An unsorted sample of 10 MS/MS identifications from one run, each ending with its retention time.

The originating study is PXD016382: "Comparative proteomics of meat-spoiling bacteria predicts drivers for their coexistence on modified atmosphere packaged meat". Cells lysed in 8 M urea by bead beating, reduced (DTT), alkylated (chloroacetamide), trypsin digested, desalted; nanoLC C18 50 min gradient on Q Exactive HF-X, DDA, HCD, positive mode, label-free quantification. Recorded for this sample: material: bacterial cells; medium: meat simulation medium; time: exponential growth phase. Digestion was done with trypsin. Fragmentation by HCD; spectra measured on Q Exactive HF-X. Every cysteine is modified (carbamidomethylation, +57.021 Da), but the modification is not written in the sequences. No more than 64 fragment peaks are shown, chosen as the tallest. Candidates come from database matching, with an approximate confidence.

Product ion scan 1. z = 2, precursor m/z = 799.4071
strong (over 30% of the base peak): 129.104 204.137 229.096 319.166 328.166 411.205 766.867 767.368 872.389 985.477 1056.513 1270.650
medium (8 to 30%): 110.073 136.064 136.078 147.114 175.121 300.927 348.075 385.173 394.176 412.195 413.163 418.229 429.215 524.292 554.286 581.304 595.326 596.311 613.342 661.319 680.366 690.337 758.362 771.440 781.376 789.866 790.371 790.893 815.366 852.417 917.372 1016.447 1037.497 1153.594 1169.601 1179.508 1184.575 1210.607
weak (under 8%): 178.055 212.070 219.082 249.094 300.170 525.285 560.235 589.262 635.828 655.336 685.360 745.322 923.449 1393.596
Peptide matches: {"NNVTIAIGCTGGQHR": "99%"}
Fragment annotation:
110.073: immonium H
175.121: y1
212.070: b2-NH3
229.096: b2
300.170: a3
328.166: b3
411.205: b4-H2O
429.215: b4
524.292: b5-H2O
554.286: y5
595.326: b6-H2O
596.311: b6-NH3
613.342: b6
635.828: y12++
655.336: y6
685.360: y13++
790.893: precursor-NH3++
815.366: y7
872.389: y8
985.477: y9
1056.513: y10
1169.601: y11
1270.650: y12
Looks chimeric with: M[Oxidation]AGHFNAGDVYVDGK, 2+, precursor 798.87. Ions: y1 147.114, y2 204.137, b2 219.082, y3 319.166, b4 413.163, b5 560.235, y5 581.304, y6 680.366, b7 745.322, y8 852.417, b9 917.372, y10 1037.497, b11 1179.508, y11 1184.575, b13 1393.596
Elution time: 36.6 minutes

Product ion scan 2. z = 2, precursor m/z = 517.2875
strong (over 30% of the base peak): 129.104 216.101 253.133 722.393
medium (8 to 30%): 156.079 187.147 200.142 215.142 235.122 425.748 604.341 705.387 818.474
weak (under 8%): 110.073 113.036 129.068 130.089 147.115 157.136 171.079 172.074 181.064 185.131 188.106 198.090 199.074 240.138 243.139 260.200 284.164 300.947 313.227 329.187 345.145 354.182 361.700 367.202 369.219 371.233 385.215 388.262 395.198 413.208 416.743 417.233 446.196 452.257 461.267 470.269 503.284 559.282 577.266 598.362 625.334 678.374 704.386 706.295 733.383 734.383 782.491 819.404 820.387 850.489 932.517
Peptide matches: {"TNLTTDQLK": "99%"}
Fragment annotation:
129.104: y1-H2O
130.089: y1-NH3
147.115: y1
188.106: a2
198.090: b2-H2O
199.074: b2-NH3
216.101: b2
260.200: y2
329.187: b3
345.145: int(TDQ)
371.233: y3-NH3
388.262: y3
413.208: b4-NH3
446.196: int(TTDQ)
503.284: y4
604.341: y5
705.387: y6
818.474: y7
932.517: y8
Elution time: 34.0 minutes

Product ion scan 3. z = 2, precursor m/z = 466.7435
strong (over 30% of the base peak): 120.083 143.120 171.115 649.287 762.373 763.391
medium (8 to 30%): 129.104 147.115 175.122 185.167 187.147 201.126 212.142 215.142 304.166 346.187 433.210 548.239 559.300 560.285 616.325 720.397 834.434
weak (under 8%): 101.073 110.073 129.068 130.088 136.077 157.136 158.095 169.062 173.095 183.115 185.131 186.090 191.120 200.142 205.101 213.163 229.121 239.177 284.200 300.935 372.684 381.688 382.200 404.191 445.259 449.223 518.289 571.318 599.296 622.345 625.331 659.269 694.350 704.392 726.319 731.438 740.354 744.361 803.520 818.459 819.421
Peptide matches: {"GLITDEER": "99%"}
Fragment annotation:
143.120: a2
158.095: y1-NH3
171.115: b2
175.122: y1
187.147: int(IT-CO)
215.142: int(IT)
284.200: b3
304.166: y2
372.684: y6-H2O++
381.688: y6++
433.210: y3
548.239: y4
649.287: y5
740.354: b7-H2O
744.361: y6-H2O
762.373: y6
Elution time: 34.2 minutes

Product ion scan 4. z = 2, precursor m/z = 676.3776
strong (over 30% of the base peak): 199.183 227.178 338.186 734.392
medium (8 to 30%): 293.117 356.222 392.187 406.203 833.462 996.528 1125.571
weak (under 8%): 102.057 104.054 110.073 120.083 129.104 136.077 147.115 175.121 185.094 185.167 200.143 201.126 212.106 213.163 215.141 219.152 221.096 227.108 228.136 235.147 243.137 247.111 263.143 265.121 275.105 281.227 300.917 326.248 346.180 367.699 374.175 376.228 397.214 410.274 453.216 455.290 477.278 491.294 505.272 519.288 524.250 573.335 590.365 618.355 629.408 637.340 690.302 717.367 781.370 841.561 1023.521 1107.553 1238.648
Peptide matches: {"LLEYVPLADYR": "99%"}
Fragment annotation:
102.057: immonium E
136.077: immonium Y
175.121: y1
199.183: a2
215.141: int(LE-CO)
227.178: b2
235.147: int(YV-CO)
243.137: int(LE)
263.143: int(YV)
265.121: int(EY-CO)
275.105: int(EY-H2O)
293.117: int(EY)
338.186: y2
356.222: b3
367.699: y6++
374.175: int(EYV-H2O)
392.187: int(EYV)
397.214: int(PLAD)
406.203: int(LEY)
453.216: y3
491.294: a4
505.272: int(LEYV)
519.288: b4
524.250: y4
590.365: a5
618.355: b5
637.340: y5
717.367: y6-NH3
734.392: y6
833.462: y7
996.528: y8
1107.553: y9-H2O
1125.571: y9
1238.648: y10
Elution time: 54.7 minutes

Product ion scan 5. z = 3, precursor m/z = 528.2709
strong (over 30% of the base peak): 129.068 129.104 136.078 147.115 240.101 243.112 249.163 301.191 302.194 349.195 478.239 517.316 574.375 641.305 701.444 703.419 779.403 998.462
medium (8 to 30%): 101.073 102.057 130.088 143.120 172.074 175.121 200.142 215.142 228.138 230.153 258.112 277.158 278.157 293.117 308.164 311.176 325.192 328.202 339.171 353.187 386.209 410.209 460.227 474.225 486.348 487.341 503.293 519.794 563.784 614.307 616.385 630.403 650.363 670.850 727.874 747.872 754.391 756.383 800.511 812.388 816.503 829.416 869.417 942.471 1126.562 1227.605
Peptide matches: {"AGNITKEDLYEAMK": "99%"}
Fragment annotation:
101.073: a2
102.057: immonium E
129.068: b2
129.104: y1-H2O
130.088: y1-NH3
136.078: immonium Y
147.115: y1
172.074: int(GN)
200.142: int(NI-CO)
215.142: int(IT)
228.138: int(NI)
230.153: int(TK)
243.112: b3
249.163: int(LY-CO)
277.158: int(LY)
278.157: y2
293.117: int(YE)
339.171: b4-NH3
349.195: y3
386.209: int(GNIT)
460.227: y4-H2O
474.225: int(TKED)
478.239: y4
563.784: y9++
614.307: y10++
641.305: y5
670.850: y11++
727.874: y12++
747.872: y13-NH3++
754.391: y6
756.383: y13++
812.388: b8-NH3
829.416: b8
869.417: y7
998.462: y8
1126.562: y9
1227.605: y10
Elution time: 42.2 minutes

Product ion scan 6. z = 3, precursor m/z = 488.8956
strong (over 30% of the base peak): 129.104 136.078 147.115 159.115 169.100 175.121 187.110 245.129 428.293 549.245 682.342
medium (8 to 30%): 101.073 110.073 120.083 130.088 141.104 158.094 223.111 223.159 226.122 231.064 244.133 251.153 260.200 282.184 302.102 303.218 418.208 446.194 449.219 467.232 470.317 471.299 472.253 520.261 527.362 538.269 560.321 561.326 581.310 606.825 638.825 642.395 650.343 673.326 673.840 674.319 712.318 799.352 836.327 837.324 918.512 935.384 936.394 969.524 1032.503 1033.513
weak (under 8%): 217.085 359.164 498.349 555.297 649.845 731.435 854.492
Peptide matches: {"HIDTAQSYMNER": "99%"}
Fragment annotation:
101.073: immonium Q
110.073: immonium H
136.078: immonium Y
158.094: y1-NH3
175.121: y1
223.159: a2
251.153: b2
418.208: y3
449.219: b4-H2O
467.232: b4
520.261: b5-H2O
538.269: b5
712.318: y5
799.352: y6
Looks chimeric with: VSDKDGAM[Oxidation]DVPAIK, 3+, precursor 487.92. Ions: y1 147.115, b2 187.110, y2 260.200, y4 428.293, y5 527.362, y6 642.395, b7 673.326, b9 935.384
Elution time: 33.0 minutes

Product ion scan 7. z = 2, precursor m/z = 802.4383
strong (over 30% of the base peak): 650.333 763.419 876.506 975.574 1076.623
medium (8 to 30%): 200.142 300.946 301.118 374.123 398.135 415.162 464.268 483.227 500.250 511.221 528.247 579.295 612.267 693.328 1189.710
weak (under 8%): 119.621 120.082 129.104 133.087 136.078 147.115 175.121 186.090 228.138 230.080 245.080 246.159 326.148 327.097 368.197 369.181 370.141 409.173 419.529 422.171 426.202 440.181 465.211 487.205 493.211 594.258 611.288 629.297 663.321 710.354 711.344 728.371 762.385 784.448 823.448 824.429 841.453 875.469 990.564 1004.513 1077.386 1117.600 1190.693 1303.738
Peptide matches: {"GGADNITVLLADFAAR": "99%"}
Fragment annotation:
120.082: immonium F
175.121: y1
186.090: b3
200.142: int(NI-CO)
228.138: int(NI)
230.080: int(DN)
246.159: y2
301.118: b4
398.135: b5-NH3
415.162: b5
464.268: y4
500.250: a6
511.221: b6-NH3
528.247: b6
579.295: y5
611.288: b7-H2O
612.267: b7-NH3
629.297: b7
650.333: y6
710.354: b8-H2O
711.344: b8-NH3
728.371: b8
763.419: y7
823.448: b9-H2O
824.429: b9-NH3
841.453: b9
876.506: y8
975.574: y9
1076.623: y10
1189.710: y11
Elution time: 65.5 minutes

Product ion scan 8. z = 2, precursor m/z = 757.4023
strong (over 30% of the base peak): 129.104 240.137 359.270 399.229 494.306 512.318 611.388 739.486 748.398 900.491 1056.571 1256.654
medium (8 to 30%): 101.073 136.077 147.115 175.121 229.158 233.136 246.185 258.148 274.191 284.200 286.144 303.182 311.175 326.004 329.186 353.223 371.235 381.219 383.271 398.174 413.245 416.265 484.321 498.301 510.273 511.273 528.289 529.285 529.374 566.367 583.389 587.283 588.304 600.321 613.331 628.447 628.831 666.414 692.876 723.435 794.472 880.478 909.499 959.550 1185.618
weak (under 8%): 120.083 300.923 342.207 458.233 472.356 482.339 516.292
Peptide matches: {"EKAEFDAGHILGAR": "99%"}
Fragment annotation:
120.083: immonium F
175.121: y1
240.137: b2-H2O
258.148: b2
284.200: int(ILG)
303.182: y3
311.175: b3-H2O
329.186: b3
416.265: y4
458.233: b4
628.831: y12++
666.414: y6
692.876: y13++
723.435: y7
748.398: precursor-H2O++
794.472: y8
909.499: y9
1056.571: y10
1185.618: y11
1256.654: y12
Elution time: 41.3 minutes

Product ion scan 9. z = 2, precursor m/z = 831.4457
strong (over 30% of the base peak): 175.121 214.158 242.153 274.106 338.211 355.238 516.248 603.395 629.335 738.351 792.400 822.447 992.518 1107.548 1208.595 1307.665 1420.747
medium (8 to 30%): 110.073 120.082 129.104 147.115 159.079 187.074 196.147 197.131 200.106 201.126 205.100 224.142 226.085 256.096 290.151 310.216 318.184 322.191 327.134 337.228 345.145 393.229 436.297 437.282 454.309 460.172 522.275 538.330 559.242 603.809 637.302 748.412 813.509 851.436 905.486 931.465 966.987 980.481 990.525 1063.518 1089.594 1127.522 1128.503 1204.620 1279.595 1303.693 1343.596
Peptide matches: {"QLIVTDSIYLPEDR": "90%"}
Fragment annotation:
175.121: y1
201.126: int(VT)
214.158: a2
224.142: b2-H2O
242.153: b2
290.151: y2
337.228: b3-H2O
338.211: b3-NH3
355.238: b3
436.297: b4-H2O
437.282: b4-NH3
454.309: b4
516.248: y4
538.330: b5-NH3
629.335: y5
792.400: y6
822.447: precursor-H2O++
905.486: y7
992.518: y8
1107.548: y9
1208.595: y10
1307.665: y11
1420.747: y12
Looks chimeric with: FGISEM[Oxidation]EITDEAFR, 2+, precursor 830.89. Ions: b2 205.100, b3 318.184, y2 322.191, y3 393.229, y4 522.275, y5 637.302, y6 738.351, y7 851.436, y8 980.481, y9 1127.522, y11 1343.596
Elution time: 54.5 minutes

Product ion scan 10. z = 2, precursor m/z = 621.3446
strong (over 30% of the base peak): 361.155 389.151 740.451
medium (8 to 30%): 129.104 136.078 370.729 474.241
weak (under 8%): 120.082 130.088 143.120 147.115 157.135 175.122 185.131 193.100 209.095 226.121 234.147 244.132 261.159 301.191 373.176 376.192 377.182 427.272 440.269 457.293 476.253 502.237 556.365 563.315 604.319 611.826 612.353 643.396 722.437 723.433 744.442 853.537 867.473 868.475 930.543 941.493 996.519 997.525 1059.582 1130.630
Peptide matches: {"[Gln->pyro-Glu]-QGGYIPSVRPGK": "99%"}
Fragment annotation:
129.104: y1-H2O
130.088: y1-NH3
136.078: immonium Y
147.115: y1
301.191: y3
361.155: a4
370.729: y7++
389.151: b4
427.272: y8++
440.269: y4-NH3
457.293: y4
474.241: a5
502.237: b5
556.365: y5
643.396: y6
722.437: y7-H2O
740.451: y7
853.537: y8
941.493: b9
Elution time: 41.5 minutes